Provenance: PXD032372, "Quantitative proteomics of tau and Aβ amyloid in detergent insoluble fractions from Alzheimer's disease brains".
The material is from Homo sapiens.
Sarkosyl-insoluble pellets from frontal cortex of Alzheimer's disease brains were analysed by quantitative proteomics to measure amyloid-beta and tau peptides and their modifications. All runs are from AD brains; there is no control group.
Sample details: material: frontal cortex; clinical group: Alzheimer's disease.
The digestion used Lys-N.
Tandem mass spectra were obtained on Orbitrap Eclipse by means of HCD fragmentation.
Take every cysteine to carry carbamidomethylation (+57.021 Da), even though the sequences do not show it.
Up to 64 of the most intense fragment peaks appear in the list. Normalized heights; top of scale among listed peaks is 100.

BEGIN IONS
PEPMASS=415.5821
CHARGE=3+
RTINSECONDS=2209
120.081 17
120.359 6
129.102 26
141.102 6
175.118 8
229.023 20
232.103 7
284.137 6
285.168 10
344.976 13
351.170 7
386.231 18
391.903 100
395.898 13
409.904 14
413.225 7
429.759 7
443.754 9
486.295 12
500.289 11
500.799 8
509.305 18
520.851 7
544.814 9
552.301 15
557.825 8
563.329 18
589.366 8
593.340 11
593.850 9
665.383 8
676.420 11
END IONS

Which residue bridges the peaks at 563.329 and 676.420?
The interval measures 113.091 and matches leucine or isoleucine (L/I), residue mass 113.084.

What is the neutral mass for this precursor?
It comes to 1243.724 Da, via (m/z − 1.00728) × 3.

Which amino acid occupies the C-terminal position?
Alanine, written A.

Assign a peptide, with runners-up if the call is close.
RANARLFGIRA, probability 99%

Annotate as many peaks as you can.
immonium F = 120.081 | b5++ = 285.168 | precursor-NH3+++ = 409.904 | b4 = 413.225 | b8++ = 443.754 | b9++ = 500.289 | y9++ = 509.305 | y10++ = 544.814 | b5-NH3 = 552.301 | y5 = 563.329 | b6-NH3 = 665.383 | y6 = 676.420

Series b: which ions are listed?
b4, b5, b8 and b9.